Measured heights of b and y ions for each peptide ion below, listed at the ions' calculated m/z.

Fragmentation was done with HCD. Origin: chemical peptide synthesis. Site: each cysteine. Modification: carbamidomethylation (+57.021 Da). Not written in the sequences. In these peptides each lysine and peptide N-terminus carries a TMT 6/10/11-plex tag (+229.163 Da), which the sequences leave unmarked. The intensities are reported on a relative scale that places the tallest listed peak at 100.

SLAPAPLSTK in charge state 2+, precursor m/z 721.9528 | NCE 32
317.202; 23 b(1)+
376.276; 13 y(1)+
387.750; 5 y(5)++
430.286; 48 b(2)+
471.795; 2 y(7)++
477.323; 10 y(2)+
501.323; 100 b(3)+
507.313; 2 y(8)++
564.355; 18 y(3)+
598.376; 5 b(4)+
669.413; 25 b(5)+
677.440; 3 y(4)+
774.492; 46 y(5)+
845.529; 7 y(6)+
879.550; 5 b(7)+
942.582; 73 y(7)+
966.582; 3 b(8)+
1013.619; 15 y(8)+
1067.630; 2 b(9)+
1126.703; 5 y(9)+

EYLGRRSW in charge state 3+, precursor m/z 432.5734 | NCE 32
205.097; 9 y(1)+
292.129; 5 y(2)+
359.213; 57 b(1)+
424.745; 4 b(5)++
448.230; 8 y(3)+
469.254; 22 y(7)++
502.796; 12 b(6)++
522.276; 100 b(2)+
546.312; 9 b(7)++
635.360; 7 b(3)+
692.382; 3 b(4)+

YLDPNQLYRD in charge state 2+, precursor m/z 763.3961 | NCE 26
393.234; 5 b(1)+
506.318; 4 b(2)+
621.345; 92 b(3)+
696.877; 9 b(9)++
832.440; 1 b(5)+
905.448; 100 y(7)+
960.499; 3 b(6)+
1020.474; 3 y(8)+
1073.583; 3 b(7)+
1133.559; 5 y(9)+

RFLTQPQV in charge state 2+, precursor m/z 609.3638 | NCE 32
118.086; 1 y(1)+
246.145; 10 y(2)+
343.198; 82 y(3)+
374.239; 4 b(4)++
386.271; 7 b(1)+
438.269; 54 b(5)++
471.256; 1 y(4)+
486.795; 34 b(6)++
533.340; 3 b(2)+
550.824; 100 b(7)++
646.424; 6 b(3)+
747.471; 12 b(4)+
875.530; 61 b(5)+
1100.641; 2 b(7)+